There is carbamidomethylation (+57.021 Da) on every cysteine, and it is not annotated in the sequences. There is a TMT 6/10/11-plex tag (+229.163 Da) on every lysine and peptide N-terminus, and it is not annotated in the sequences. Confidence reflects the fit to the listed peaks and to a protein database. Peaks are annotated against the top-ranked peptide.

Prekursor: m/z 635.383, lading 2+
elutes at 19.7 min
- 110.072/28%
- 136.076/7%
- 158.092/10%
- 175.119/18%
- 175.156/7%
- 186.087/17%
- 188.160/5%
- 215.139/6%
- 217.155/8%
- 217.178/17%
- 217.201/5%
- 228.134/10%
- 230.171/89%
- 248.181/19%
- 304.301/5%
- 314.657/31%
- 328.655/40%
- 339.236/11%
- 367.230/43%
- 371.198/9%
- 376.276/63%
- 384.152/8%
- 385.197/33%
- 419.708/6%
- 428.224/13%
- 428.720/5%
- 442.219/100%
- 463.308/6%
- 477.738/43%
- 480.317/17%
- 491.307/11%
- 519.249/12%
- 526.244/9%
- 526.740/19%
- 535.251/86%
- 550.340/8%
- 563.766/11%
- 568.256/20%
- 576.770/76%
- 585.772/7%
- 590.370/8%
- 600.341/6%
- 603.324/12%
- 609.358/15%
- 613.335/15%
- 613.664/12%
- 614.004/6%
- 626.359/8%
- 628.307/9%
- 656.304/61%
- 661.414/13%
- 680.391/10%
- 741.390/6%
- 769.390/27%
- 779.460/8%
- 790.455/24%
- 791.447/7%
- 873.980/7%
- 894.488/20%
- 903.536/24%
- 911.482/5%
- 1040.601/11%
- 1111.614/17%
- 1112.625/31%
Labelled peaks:
376.28	y1 +K
491.31	y2 +D
590.37	y3 +V
661.41	y4 +A
790.46	y5 +E
903.54	y6 +I
367.23	b1 +H
480.32	b2 +I
609.36	b3 +E
680.39	b4 +A
779.46	b5 +V
894.49	b6 +D
339.24	a1
110.07	Imm-H
230.17	whole tag
Ranking:
1) HIEAVDK	0.99
Formula: C51[13C]8H98N12[15N]2O16
Monoisotopic mass: 1268.7494 Da
Bonds covered: 6 of 6
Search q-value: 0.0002
Measured neutral mass: 1268.751 Da
Order taken from the database: none

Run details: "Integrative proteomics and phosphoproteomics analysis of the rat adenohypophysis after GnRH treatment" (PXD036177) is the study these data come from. Sample origin: Rattus norvegicus. The digesting enzyme was trypsin. Acquired on Q Exactive HF with HCD.